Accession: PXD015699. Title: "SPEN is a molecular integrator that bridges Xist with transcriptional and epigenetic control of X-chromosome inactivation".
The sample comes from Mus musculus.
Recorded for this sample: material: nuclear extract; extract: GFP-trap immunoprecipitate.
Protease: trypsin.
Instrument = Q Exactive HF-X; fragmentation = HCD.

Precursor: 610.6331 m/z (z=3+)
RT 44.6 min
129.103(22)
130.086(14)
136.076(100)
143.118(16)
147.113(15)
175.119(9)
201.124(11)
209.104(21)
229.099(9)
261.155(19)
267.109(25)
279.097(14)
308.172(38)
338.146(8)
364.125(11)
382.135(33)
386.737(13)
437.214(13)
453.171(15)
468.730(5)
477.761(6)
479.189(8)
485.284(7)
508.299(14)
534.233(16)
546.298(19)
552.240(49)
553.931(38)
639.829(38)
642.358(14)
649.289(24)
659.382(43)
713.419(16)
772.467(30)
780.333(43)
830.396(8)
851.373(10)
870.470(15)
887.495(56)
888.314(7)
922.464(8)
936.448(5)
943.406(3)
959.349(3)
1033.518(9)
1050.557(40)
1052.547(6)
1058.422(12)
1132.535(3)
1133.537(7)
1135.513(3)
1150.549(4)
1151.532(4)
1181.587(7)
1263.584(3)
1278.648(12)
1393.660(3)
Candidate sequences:
- VAHEDPMYDIIRENK	99%
Elemental formula: C79H124N22O26S
Explained intensity: 86%
Bonds covered: 12 of 14
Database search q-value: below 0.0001
Taxon: Mus musculus
Order not fixed by the main ion series: V1-A2, R12-E13
Assignments:
129.103(22) y1-H2O
130.086(14) y1-NH3
136.076(100) immonium Y
143.118(16) a2
147.113(15) y1
175.119(9) ?
201.124(11) ?
209.104(21) internal-AH
229.099(9) internal-PM
261.155(19) y2
267.109(25) internal-HE
279.097(14) internal-YD
308.172(38) b3
338.146(8) internal-AHE
364.125(11) internal-HED-H2O
382.135(33) internal-HED
386.737(13) y6++
437.214(13) b4
453.171(15) internal-AHED
468.730(5) ?
477.761(6) ?
479.189(8) internal-HEDP
485.284(7) ?
508.299(14) ?
534.233(16) b5-H2O
546.298(19) y4
552.240(49) b5
553.931(38) y13+++
639.829(38) y10++
642.358(14) y5-NH3
649.289(24) b6
659.382(43) y5
713.419(16) ?
772.467(30) y6
780.333(43) b7
830.396(8) y13++
851.373(10) ?
870.470(15) y7-NH3
887.495(56) y7
888.314(7) ?
922.464(8) ?
936.448(5) ?
943.406(3) b8
959.349(3) ?
1033.518(9) ?
1050.557(40) y8
1052.547(6) ?
1058.422(12) b9
1132.535(3) ?
1133.537(7) ?
1135.513(3) ?
1150.549(4) ?
1151.532(4) ?
1181.587(7) y9
1263.584(3) ?
1278.648(12) y10
1393.660(3) ?